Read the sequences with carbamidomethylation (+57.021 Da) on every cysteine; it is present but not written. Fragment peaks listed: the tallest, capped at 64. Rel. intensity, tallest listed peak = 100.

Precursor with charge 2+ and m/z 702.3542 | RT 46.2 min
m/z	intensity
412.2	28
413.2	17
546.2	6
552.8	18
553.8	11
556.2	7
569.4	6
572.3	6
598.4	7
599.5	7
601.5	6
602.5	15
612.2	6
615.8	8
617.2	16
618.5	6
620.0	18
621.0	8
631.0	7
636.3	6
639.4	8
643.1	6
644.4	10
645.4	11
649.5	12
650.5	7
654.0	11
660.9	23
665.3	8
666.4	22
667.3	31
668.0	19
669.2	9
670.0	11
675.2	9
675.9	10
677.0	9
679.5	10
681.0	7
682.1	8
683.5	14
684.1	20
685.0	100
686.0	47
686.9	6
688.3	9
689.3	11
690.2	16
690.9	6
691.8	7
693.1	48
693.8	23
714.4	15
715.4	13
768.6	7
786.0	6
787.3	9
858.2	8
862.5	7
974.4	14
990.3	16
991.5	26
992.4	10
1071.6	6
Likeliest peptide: SLASADELANVEGK
Confidence: 0.90
Not ruled out: none close
PTMs: none | Elemental formula: C58H98N16O24 | Monoisotopic mass: 1402.6940 Da | Share of listed intensity explained: 17% | Cleavages seen: 5 of 13 | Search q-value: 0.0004 | Measured neutral mass: 1402.694 Da | Order taken from the database: S1-L2, A3-A5, D6-L8, N10-V11, E12-K14
Peaks accounted for: 412.2: b5-18, 546.2: y5, 599.5: y6-18, 602.5: y12^2, 617.2: y6, 693.1: p-18^2, 787.3: b8, 974.4: y9, 1071.6: b11

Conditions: The proteins had been digested by trypsin. Spectra were acquired by CID fragmentation. Fragments were measured at unit resolution, so match them within 0.5 m/z.